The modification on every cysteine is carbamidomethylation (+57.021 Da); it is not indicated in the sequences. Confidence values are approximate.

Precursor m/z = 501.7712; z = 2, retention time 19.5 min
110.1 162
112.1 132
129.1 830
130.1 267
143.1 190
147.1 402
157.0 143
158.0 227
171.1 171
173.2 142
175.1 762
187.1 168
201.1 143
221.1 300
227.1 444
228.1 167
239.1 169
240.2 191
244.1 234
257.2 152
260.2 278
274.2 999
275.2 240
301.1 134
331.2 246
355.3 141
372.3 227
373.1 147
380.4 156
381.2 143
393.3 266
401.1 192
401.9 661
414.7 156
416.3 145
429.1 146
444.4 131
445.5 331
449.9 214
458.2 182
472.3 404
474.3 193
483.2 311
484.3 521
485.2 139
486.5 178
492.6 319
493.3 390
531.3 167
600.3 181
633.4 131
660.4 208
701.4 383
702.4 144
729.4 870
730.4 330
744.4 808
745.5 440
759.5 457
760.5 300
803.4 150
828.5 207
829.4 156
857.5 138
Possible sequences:
#1 SRVEQEVR 0.99
Modifications: none; Chemical formula: C40H71N15O15; Intensity explained: 33%; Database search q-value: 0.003; Measured neutral mass: 1001.528 Da; Order taken from the database: S1-R2
Peak annotations:
110.1 162 unassigned
112.1 132 unassigned
129.1 830 unassigned
130.1 267 unassigned
143.1 190 unassigned
147.1 402 unassigned
157.0 143 unassigned
158.0 227 unassigned
171.1 171 unassigned
173.2 142 unassigned
175.1 762 y1
187.1 168 unassigned
201.1 143 unassigned
221.1 300 unassigned
227.1 444 b2-NH3
228.1 167 unassigned
239.1 169 unassigned
240.2 191 unassigned
244.1 234 b2
257.2 152 y2-NH3 or y4-H2O++
260.2 278 unassigned
274.2 999 y2
275.2 240 unassigned
301.1 134 unassigned
331.2 246 unassigned
355.3 141 unassigned
372.3 227 unassigned
373.1 147 unassigned
380.4 156 y6++
381.2 143 unassigned
393.3 266 unassigned
401.1 192 unassigned
401.9 661 unassigned
414.7 156 unassigned
416.3 145 unassigned
429.1 146 unassigned
444.4 131 unassigned
445.5 331 unassigned
449.9 214 unassigned
458.2 182 unassigned
472.3 404 b4
474.3 193 unassigned
483.2 311 unassigned
484.3 521 unassigned
485.2 139 unassigned
486.5 178 unassigned
492.6 319 precursor-H2O++
493.3 390 unassigned
531.3 167 y4
600.3 181 b5
633.4 131 unassigned
660.4 208 y5
701.4 383 unassigned
702.4 144 unassigned
729.4 870 b6
730.4 330 b6 13C
744.4 808 unassigned
745.5 440 unassigned
759.5 457 y6
760.5 300 unassigned
803.4 150 unassigned
828.5 207 b7
829.4 156 unassigned
857.5 138 unassigned

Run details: Sampled organism(s): Trypanosoma brucei. Conditions of this sample: strain: procyclic form 29-13; material: mitochondrial extract; extract: streptavidin pulldown of biotinylated proteins; genotype: RESC6-TurboID, RESC14 RNAi. Protein cleavage by trypsin. Data were collected with HCD fragmentation on Orbitrap Fusion Lumos. Fragment tolerance: 0.5 m/z.